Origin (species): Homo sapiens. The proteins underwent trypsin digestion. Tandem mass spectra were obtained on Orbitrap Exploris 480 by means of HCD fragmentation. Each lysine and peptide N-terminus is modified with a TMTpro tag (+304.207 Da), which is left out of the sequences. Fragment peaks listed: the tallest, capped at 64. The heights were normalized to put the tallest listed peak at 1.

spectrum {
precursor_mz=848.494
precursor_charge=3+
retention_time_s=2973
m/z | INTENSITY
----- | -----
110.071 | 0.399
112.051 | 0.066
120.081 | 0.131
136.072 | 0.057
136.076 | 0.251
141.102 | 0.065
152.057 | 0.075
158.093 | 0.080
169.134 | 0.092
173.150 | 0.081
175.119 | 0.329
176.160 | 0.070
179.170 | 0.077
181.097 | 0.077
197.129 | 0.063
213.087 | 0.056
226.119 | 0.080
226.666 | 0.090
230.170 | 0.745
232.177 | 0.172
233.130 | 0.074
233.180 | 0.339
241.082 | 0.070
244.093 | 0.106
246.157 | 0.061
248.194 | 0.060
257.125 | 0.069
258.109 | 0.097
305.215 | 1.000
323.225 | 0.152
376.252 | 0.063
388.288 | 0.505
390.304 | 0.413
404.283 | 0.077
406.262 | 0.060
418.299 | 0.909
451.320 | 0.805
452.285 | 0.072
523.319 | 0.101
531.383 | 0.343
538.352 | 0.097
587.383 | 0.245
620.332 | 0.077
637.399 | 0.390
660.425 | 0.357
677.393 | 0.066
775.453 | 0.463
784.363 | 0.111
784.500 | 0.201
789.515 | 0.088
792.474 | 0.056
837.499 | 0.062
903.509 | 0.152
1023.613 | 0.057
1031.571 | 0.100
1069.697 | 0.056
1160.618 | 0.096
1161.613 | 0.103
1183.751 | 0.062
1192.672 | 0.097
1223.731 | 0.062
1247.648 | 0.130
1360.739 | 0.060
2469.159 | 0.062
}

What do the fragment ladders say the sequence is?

The precursor at m/z 848.494, charge 3+, has a neutral mass of 2542.460 Da.

In the y series, reading runs from the C-terminus and begins at water plus a proton (19.018):
y1 451.320: +432.302 = K(+304.21)
y2 637.399: +186.079 = W
y3 1069.697: +432.298 = K(+304.21)
y4 1183.751: +114.054 = N
Intact peptide (MH+) less the final y ion: 1359.72 = a gap (residues unknown)

b series from the N-terminal end, starting value H+ (1.007):
b1 418.299: +417.292 = L/I with the terminal +304.21
b2 531.383: +113.084 = L/I
b3 660.425: +129.042 = E
b4 775.453: +115.028 = D
b5 903.509: +128.056 = Q
b6 1031.571: +128.062 = Q
b7 1160.618: +129.047 = E
b8 1247.648: +87.030 = S
b9 1360.739: +113.091 = L/I

IIEDQQESLNKWK matches; calculated mass 2542.458 Da. Caveat: nothing in these steps tells L from I.

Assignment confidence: 99%
What each peak is: 305.215 = intact tag | 390.304 = a1 | 418.299 = b1 | 451.320 = y1 | 531.383 = b2 | 637.399 = y2 | 660.425 = b3 | 775.453 = b4 | 903.509 = b5 | 1031.571 = b6 | 1069.697 = y3 | 1160.618 = b7 | 1161.613 = b7 M+1 | 1183.751 = y4 | 1247.648 = b8 | 1360.739 = b9